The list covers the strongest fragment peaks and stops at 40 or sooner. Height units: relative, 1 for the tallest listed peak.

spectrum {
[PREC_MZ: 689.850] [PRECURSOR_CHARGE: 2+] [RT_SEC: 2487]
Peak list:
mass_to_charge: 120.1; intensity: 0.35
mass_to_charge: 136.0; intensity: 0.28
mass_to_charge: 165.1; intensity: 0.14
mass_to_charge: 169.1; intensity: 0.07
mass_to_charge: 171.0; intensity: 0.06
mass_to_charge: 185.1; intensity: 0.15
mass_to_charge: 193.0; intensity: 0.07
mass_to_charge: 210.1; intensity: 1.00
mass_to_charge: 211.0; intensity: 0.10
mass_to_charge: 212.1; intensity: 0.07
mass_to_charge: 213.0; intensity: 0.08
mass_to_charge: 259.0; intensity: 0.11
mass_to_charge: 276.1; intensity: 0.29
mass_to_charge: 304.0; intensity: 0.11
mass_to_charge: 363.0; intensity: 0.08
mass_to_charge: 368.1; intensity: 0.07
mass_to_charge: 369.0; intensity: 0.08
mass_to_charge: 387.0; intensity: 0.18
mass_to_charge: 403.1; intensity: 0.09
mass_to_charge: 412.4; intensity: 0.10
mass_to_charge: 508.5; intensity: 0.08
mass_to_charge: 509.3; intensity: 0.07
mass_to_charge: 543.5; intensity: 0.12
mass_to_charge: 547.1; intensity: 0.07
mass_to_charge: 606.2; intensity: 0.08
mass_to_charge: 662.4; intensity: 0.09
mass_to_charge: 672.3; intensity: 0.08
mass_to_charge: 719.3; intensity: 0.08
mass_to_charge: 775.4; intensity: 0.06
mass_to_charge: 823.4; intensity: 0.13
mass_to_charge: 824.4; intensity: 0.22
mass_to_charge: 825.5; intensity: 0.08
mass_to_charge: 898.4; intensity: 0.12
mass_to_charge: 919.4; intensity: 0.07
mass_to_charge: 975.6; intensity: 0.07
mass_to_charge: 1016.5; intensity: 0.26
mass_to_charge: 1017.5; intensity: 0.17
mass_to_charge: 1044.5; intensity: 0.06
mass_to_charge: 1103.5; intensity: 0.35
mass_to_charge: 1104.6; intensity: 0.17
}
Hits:
#1 FQSPSLLEQSSR (99%)
Mods: none; Intensity explained: 29%; Backbone bonds with an ion: 6 of 11; From protein: Chromatin structure-remodeling complex subunit RSC1 (RSC1, P53236); Residues: 668-679; Species: Saccharomyces cerevisiae; Observed mass: 1377.685 Da; Stretches of unproven order: F1-Q2, E8-R12
Ions assigned:
  606.2 y5
  719.3 y6
  919.4 y8
  1016.5 y9
  1103.5 y10
  276.1 b2
  363.0 b3
  547.1 b5
  259.0 b2-NH3
  1017.5 y9 M+1
  1104.6 y10 M+1

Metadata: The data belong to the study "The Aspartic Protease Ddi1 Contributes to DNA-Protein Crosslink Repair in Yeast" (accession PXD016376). The material is from Saccharomyces cerevisiae. Sample details: material: chromatin fraction. The digesting enzyme was trypsin. The instrument was Orbitrap Fusion, and the fragmentation method was HCD. Low-resolution MS/MS; allow 0.5 m/z on fragment masses.